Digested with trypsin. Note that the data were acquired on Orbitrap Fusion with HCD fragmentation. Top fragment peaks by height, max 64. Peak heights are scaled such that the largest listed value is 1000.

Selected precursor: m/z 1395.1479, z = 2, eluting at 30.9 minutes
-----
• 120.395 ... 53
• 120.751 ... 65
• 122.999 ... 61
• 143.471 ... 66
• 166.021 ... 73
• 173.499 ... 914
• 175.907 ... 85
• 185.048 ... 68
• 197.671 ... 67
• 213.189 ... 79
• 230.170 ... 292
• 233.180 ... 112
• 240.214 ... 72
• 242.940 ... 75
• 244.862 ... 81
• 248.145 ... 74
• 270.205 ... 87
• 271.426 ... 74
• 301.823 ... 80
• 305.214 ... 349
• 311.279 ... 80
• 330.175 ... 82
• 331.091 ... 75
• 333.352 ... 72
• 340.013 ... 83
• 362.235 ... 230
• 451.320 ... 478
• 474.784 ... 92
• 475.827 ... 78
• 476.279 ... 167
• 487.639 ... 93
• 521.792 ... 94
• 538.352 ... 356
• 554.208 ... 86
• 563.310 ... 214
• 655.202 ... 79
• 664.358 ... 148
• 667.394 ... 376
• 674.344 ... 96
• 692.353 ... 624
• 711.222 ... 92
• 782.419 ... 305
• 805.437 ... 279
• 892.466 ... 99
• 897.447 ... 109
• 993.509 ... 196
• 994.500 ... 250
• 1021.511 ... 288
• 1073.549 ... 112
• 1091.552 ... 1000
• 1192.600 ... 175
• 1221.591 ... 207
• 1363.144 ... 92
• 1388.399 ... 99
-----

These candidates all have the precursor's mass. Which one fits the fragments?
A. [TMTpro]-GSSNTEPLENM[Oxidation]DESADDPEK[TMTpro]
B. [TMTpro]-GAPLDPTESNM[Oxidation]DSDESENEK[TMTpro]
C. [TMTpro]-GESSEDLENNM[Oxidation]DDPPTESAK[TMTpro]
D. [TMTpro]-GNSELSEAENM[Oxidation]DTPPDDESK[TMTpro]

D, sequence [TMTpro]-GNSELSEAENM[Oxidation]DTPPDDESK[TMTpro]. For the b and y ions, the match counts are 2 for A, 2 for B, 2 for C and 16 for D.

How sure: almost certain, 99%
Identified fragments: 1091.552: y7; 692.353: b4; 451.320: y1; 667.394: y3; 538.352: y2; 305.214: intact tag; 782.419: y4; 1021.511: b7; 805.437: b5; 994.500: y6; 362.235: b1; 563.310: b3; 1221.591: b9; 1192.600: y8; 476.279: b2; 664.358: a4; 1073.549: y7-H2O; 897.447: y5; 892.466: b6; 674.344: b4-H2O; 1363.144: parent-CH4SO(2+); 554.208: PPDDE internal